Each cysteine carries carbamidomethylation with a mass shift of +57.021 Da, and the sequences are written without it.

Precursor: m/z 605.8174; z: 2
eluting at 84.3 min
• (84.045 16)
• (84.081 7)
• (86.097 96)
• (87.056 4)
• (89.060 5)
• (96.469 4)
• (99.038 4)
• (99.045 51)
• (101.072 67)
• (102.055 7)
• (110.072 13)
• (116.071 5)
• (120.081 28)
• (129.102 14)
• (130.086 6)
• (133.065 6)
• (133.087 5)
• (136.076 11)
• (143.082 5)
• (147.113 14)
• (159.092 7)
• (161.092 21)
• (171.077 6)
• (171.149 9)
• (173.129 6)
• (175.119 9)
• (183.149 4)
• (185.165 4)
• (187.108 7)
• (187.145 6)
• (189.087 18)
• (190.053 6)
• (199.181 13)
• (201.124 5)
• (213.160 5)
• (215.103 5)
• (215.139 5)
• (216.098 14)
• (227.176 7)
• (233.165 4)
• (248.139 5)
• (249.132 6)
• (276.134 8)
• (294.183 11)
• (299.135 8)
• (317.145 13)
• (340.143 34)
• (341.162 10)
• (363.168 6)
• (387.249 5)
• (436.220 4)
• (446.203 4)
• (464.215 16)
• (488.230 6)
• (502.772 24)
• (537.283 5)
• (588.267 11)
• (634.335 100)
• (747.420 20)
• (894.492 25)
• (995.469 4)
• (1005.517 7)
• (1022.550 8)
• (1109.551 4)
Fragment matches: 147.11 y1; 294.18 y2; 537.28 y4; 634.34 y5; 747.42 y6; 894.49 y7; 1022.55 y8; 189.09 b2; 317.15 b3; 464.22 b4; 129.10 y1-H2O; 130.09 y1-NH3; 1005.52 y8-NH3; 171.08 b2-H2O; 299.14 b3-H2O; 446.20 b4-H2O; 161.09 a2; 436.22 a4; 216.10 internal SQ; 248.14 internal QF-CO; 276.13 internal QF; 341.16 internal PGW; 363.17 internal SQF; 488.23 internal PGWF; 84.05 Q-NH3 immonium; 84.08 K-NH3 immonium; 86.10 L/I immonium; 101.07 Q immonium; 120.08 F immonium; 159.09 W immonium
Interpretation: TSQFIPGWFK (confidence 0.99)
Mass error: +1.7 ppm
Cleavages seen: 7 of 9
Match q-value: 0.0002
Species: Pristionchus pacificus

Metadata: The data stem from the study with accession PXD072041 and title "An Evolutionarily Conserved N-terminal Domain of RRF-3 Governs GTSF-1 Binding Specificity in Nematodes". Organisms in this study: Caenorhabditis briggsae and Pristionchus pacificus. Sample conditions: material: whole animals (gravid adults); genotype: wild type; treatment: IgG control (rabbit IgG); time: adult; extract: immunoprecipitation. Protein cleavage by trypsin. MS instrument: Q Exactive Plus | fragmentation: HCD.